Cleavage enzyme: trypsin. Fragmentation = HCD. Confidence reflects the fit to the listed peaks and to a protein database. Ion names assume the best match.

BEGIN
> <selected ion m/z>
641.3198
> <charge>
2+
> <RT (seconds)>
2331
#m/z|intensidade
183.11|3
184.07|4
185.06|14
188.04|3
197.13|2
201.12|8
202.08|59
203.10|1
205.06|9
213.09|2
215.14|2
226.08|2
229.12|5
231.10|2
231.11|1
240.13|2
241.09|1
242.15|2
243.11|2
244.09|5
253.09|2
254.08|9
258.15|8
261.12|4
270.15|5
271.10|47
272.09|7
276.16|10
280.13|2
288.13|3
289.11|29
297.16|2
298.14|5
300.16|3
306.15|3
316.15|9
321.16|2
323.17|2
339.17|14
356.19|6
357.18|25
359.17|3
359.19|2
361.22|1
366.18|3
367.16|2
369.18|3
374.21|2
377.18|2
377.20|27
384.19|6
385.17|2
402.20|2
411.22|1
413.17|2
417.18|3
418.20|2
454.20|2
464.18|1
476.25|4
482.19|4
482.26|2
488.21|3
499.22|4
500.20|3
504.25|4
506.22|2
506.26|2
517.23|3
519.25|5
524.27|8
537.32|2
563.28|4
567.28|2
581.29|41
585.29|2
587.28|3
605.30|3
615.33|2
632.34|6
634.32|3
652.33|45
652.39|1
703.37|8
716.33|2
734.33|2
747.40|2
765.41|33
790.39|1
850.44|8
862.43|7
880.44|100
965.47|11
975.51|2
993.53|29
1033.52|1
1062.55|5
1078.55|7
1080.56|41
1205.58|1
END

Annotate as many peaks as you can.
[(880.44, "y8"), (202.08, "b2"), (271.10, "b3-H2O"), (652.33, "y6"), (581.29, "y5"), (1080.56, "y10"), (765.41, "y7"), (289.11, "b3"), (993.53, "y9"), (377.20, "y3"), (357.18, "int(DLAG)"), (185.06, "b2-NH3"), (276.16, "y2"), (316.15, "int(SID)"), (201.12, "int(SI)"), (524.27, "y4"), (258.15, "y2-H2O"), (862.43, "y8-H2O"), (272.09, "b3-NH3"), (384.19, "b4-H2O"), (298.14, "int(SID-H2O)"), (229.12, "int(ID)"), (1062.55, "y10-H2O"), (261.12, "a3"), (184.07, "b2-H2O"), (499.22, "b5-H2O"), (563.28, "y5-H2O"), (306.15, "int(GFT)"), (500.20, "b5-NH3"), (288.13, "int(GFT-H2O)"), (634.32, "y6-H2O"), (183.11, "int(SI-H2O)"), (300.16, "int(DLA)"), (517.23, "b5"), (402.20, "b4"), (975.51, "y9-H2O"), (385.17, "b4-NH3"), (747.40, "y7-H2O"), (506.26, "y4-H2O"), (359.19, "y3-H2O"), (231.10, "int(TE)"), (377.18, "int(AGFT)"), (213.09, "int(TE-H2O)"), (242.15, "int(LAG)"), (374.21, "y7-H2O²⁺"), (203.10, "int(TE-CO)")]

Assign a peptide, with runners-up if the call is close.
{"SNSIDLAGFTEK": "99%"}

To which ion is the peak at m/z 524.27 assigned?
For m/z 524.27, the assignment is y4: the last 4 residues (FTEK), charge 1+.

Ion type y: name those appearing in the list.
y2, y3, y4, y5, y6, y7, y8, y9 and y10.

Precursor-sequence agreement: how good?
Theory gives m/z 641.3197; the error is then +0.2 ppm.